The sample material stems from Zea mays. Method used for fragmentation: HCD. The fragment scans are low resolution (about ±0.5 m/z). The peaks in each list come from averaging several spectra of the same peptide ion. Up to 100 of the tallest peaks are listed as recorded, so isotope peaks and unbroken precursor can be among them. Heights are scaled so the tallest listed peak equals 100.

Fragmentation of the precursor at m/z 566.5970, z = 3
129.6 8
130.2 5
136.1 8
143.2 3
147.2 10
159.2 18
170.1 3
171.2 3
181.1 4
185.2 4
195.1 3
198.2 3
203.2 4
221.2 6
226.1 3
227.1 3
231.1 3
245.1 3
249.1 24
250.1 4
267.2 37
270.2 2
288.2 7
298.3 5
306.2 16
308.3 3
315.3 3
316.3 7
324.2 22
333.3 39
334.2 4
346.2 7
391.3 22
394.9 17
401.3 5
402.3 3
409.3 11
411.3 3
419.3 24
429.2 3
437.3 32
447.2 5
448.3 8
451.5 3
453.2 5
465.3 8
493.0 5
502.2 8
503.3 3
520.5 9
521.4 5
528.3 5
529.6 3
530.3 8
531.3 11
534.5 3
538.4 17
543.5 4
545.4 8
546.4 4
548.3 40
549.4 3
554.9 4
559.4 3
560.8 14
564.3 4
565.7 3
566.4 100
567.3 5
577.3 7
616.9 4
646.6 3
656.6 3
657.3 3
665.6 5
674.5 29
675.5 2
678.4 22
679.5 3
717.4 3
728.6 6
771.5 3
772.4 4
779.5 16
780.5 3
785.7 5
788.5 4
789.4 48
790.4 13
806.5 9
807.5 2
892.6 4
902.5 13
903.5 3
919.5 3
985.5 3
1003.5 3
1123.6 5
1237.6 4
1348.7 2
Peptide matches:
- QNYREDLTTEDWK	0.99
PTMs: none | Matched intensity: 30% | Backbone bonds with an ion: 10 of 12 | Order not fixed by the main ion series: Y3-E5
Interpreted peaks: y1 at 147.2 | y2 at 333.3 | y3 at 448.3 | y4 at 577.3 | y5 at 678.4 | y6 at 779.5 | y7 at 892.6 | y11(2+) at 728.6 | y12(2+) at 785.7 | b5(2+) at 346.2 | b6 at 806.5 | b7 at 919.5 | y1-NH3 at 130.2 | y2-H2O at 315.3 | y2-NH3 at 316.3 | y4-H2O at 559.4 | b2-NH3 at 226.1 | b4-NH3 at 545.4 | b6-H2O(2+) at 394.9 | b7-NH3 at 902.5 | b8-NH3 at 1003.5 | b10-H2O(2+) at 616.9 | b11-NH3 at 1348.7 | b11-H2O(2+) or b5-NH3 at 674.5 | imm Y at 136.1 | imm W at 159.2 | b4-NH3+i at 546.4 | y5+i at 679.5 | y6+i at 780.5 | b6+i at 807.5 | b7-NH3+i at 903.5